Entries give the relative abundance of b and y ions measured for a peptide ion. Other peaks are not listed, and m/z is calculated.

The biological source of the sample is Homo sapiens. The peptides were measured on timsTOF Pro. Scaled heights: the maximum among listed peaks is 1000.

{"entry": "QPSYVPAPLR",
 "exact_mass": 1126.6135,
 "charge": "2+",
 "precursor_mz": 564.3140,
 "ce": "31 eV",
 "mz_array": [652.414, 902.509, 553.346, 456.293, 815.477],
 "intensity_array": [1000, 946, 884, 473, 464],
 "ann": ["y6", "y8", "y5", "y4", "y7"]}

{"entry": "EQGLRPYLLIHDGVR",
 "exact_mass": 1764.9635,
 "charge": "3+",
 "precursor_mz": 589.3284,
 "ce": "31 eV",
 "mz_array": [583.295, 331.209, 754.938, 405.235, 479.261, 696.379, 681.368, 292.151, 818.968, 809.463, 591.835, 584.315, 844.431, 1070.599, 1183.683, 1085.610, 446.236, 957.515],
 "intensity_array": [1000, 863, 829, 574, 569, 529, 505, 456, 451, 422, 392, 387, 363, 284, 265, 255, 191, 167],
 "ann": ["y5", "y3", "y13^2", "y7^2", "b8^2", "y6", "b6", "y5^2", "y14^2", "y7", "y10^2", "b5", "b7", "b9", "b10", "y9", "y4", "b8"]}

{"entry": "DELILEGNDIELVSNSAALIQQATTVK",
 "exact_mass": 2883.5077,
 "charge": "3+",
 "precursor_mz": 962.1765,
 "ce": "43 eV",
 "mz_array": [584.329, 501.303, 1001.599, 358.161, 246.181, 1086.579, 1354.674, 775.431, 822.470, 1207.642, 647.372, 884.436, 245.077, 471.245, 888.515, 1143.673, 1072.636, 448.277, 1431.780, 1112.547, 1344.748, 713.372],
 "intensity_array": [1000, 897, 807, 723, 703, 703, 632, 606, 606, 562, 516, 458, 426, 368, 361, 290, 271, 252, 239, 168, 129, 65],
 "ann": ["b5", "y9^2", "y9", "b3", "y2", "y21^2", "b12", "y7", "y16^2", "y23^2", "y6", "b8", "b2", "b4", "y8", "y11", "y10", "y4", "y14", "b10", "y13", "b6"]}

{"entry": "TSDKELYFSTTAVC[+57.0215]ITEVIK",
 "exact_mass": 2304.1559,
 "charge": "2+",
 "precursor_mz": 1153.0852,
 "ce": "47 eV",
 "mz_array": [837.399, 1321.703, 589.356, 561.251, 432.209, 1032.576, 862.470],
 "intensity_array": [1000, 812, 701, 569, 396, 389, 306],
 "ann": ["b7", "y12", "y5", "b5", "b4", "y9", "y7"]}

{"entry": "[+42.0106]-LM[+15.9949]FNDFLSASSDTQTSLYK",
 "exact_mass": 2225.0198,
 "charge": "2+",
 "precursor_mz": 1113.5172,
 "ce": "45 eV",
 "mz_array": [955.473, 611.340, 1097.497, 310.176, 840.446, 1042.505, 1287.606, 1129.537],
 "intensity_array": [1000, 900, 870, 740, 730, 720, 590, 440],
 "ann": ["y8", "y5", "b9", "y2", "y7", "y9", "y12", "y10"]}

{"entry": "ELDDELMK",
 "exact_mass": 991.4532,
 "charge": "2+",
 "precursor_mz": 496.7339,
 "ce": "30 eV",
 "mz_array": [278.153, 520.280, 635.307, 863.418, 750.334],
 "intensity_array": [1000, 516, 368, 368, 279],
 "ann": ["y2", "y4", "y5", "y7", "y6"]}

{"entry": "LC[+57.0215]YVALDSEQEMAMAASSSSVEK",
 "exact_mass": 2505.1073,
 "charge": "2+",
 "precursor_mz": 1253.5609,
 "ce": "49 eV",
 "mz_array": [1455.645, 536.254, 607.291, 835.402, 437.185, 720.375],
 "intensity_array": [1000, 822, 794, 467, 336, 103],
 "ann": ["y14", "b4", "b5", "b7", "b3", "b6"]}

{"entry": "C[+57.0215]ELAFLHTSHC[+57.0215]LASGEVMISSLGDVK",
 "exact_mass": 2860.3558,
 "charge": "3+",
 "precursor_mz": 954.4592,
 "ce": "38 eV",
 "mz_array": [735.337, 956.938, 907.403, 770.855, 1122.516, 1048.571, 949.502, 1121.054, 403.165, 1230.107, 361.208, 290.081, 618.346, 1022.458, 1251.085, 814.371, 418.230, 1286.649, 474.202, 818.462, 1079.000, 1392.704, 621.270, 1196.552, 1234.635, 734.354, 1059.493, 1222.574, 871.413, 1177.613, 995.982, 1321.667, 705.378, 1505.788],
 "intensity_array": [1000, 700, 581, 399, 385, 374, 343, 340, 326, 323, 317, 303, 292, 283, 269, 246, 238, 238, 235, 229, 229, 207, 195, 176, 173, 153, 153, 150, 147, 147, 145, 136, 125, 31],
 "ann": ["b12^2", "b17^2", "b16^2", "b13^2", "b20^2", "y10", "y9", "y21^2", "b3", "y23^2", "y3", "b2", "y6", "b18^2", "b23^2", "b14^2", "y4", "y24^2", "b4", "y8", "b19^2", "y14", "b5", "b10", "y12", "b6", "b9", "b22^2", "b7", "y11", "y19^2", "y13", "y7", "y15"]}

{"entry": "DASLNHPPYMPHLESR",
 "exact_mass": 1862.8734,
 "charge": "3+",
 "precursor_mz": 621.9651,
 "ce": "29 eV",
 "mz_array": [613.803, 641.337, 369.698, 735.342, 801.872, 504.278, 565.277, 682.332, 739.354, 435.219, 869.430, 738.389, 262.151, 839.412, 1032.493, 995.458, 1126.499, 638.289, 1226.599, 1129.546, 321.172, 845.388],
 "intensity_array": [1000, 693, 552, 531, 473, 462, 444, 433, 422, 404, 390, 303, 300, 300, 253, 249, 213, 202, 202, 188, 105, 105],
 "ann": ["y10^2", "y5", "y6^2", "b7", "b14^2", "y4", "y9^2", "y11^2", "y12^2", "y7^2", "y7", "y6", "y2", "y14^2", "y8", "b9", "b10", "b6", "y10", "y9", "y5^2", "b15^2"]}

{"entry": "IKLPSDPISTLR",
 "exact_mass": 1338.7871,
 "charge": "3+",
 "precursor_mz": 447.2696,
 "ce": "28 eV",
 "mz_array": [476.279, 476.283, 401.227, 686.420, 242.186, 355.270, 539.355, 888.479, 270.181, 751.435, 801.446, 654.382, 389.251, 589.367, 985.531],
 "intensity_array": [1000, 461, 303, 267, 227, 215, 198, 192, 189, 189, 187, 177, 168, 139, 116],
 "ann": ["b9^2", "y4", "y7^2", "y6", "b2", "b3", "b5", "y8", "b5^2", "b7", "y7", "b6", "y3", "y5", "y9"]}

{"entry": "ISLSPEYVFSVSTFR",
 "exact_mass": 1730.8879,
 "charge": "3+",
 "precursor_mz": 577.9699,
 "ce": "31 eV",
 "mz_array": [843.436, 627.335, 666.335, 696.367, 423.235, 942.504, 510.267, 790.398, 889.467, 609.336],
 "intensity_array": [1000, 724, 655, 609, 558, 466, 396, 396, 184, 149],
 "ann": ["y7", "b6", "y11^2", "y6", "y3", "y8", "y4", "b7", "b8", "y5"]}

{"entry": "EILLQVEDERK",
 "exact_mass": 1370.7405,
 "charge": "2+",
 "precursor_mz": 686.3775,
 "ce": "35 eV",
 "mz_array": [775.394, 676.326, 1016.537, 903.453, 356.218, 243.134, 303.214, 597.361, 1129.621, 432.257, 547.283, 469.302, 1225.642, 696.429, 1069.541],
 "intensity_array": [1000, 829, 740, 675, 672, 625, 322, 319, 319, 251, 236, 221, 212, 133, 106],
 "ann": ["y6", "y5", "y8", "y7", "b3", "b2", "y2", "b5", "y9", "y3", "y4", "b4", "b10", "b6", "b9"]}

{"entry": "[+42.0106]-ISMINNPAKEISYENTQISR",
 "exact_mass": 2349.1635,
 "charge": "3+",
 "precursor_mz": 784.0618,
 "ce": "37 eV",
 "mz_array": [1045.017, 932.463, 988.475, 769.894, 718.384, 924.446],
 "intensity_array": [1000, 732, 627, 600, 459, 250],
 "ann": ["b18^2", "y16^2", "b17^2", "y13^2", "y6", "b16^2"]}